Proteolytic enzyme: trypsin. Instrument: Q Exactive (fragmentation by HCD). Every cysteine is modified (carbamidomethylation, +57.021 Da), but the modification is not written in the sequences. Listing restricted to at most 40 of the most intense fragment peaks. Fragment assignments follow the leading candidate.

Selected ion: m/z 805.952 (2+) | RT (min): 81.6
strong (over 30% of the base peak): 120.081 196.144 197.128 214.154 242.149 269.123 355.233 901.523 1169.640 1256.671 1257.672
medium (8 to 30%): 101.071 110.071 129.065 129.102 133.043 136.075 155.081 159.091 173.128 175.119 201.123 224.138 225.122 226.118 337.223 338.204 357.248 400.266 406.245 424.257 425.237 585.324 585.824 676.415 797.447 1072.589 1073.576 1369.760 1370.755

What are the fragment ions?
175.119 y1
676.415 y6
901.523 y8
1072.589 y10
1169.640 y11
585.324 y11++
1256.671 y12
1369.760 y13
242.149 b2
355.233 b3
224.138 b2-H2O
225.122 b2-NH3
337.223 b3-H2O
338.204 b3-NH3
424.257 b4-H2O
425.237 b4-NH3
101.071 a1
214.154 a2
797.447 p-NH3++
129.065 GA internal
155.081 PG internal
173.128 LS-CO internal
201.123 LS internal
226.118 PQ internal
269.123 PGN internal
120.081 F immonium
585.824 y11++ isotope
1257.672 y12 isotope
1370.755 y13 isotope

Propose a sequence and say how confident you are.
QLLSPGNPQGAFLIR
Certainty: 99%
Alternative assignments: none found

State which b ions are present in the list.
b2 and b3.